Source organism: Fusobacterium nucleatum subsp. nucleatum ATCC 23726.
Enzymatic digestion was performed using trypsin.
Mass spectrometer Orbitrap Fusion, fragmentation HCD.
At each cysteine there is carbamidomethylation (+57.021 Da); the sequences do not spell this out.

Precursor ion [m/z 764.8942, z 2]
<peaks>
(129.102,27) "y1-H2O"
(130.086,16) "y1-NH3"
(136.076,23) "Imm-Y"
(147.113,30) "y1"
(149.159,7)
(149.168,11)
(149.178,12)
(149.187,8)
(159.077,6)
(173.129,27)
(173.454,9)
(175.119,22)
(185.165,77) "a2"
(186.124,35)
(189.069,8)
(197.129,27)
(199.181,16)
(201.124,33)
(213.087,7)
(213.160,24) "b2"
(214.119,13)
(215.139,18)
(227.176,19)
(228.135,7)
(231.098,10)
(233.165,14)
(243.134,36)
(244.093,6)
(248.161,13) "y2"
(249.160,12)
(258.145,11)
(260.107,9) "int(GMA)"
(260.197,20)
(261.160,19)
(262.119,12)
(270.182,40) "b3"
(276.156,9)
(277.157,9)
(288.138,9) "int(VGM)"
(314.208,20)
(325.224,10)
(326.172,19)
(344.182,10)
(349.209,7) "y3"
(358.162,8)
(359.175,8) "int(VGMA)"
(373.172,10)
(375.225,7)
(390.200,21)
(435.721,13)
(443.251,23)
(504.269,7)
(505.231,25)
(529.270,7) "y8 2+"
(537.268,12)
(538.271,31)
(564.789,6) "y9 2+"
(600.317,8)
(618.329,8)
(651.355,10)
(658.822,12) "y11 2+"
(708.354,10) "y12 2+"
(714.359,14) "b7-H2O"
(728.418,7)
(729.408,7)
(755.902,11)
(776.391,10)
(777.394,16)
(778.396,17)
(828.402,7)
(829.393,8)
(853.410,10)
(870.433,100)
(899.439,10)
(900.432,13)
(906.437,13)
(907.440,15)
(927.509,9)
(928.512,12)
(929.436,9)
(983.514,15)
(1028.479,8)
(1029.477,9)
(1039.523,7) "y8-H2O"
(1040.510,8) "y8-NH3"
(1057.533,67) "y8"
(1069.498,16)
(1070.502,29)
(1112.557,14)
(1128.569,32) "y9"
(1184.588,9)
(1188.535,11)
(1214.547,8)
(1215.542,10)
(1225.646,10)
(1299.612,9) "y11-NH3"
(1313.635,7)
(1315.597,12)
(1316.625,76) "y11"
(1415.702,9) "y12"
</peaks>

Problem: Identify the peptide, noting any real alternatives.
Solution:
1. IVGMAPYRYETTK, probability 0.99

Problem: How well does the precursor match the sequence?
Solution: Calculation gives m/z 764.8951, hence an error of -1.1 ppm.

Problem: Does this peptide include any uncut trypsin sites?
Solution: Yes, 1: after R8.

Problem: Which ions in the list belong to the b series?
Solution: b2 and b3.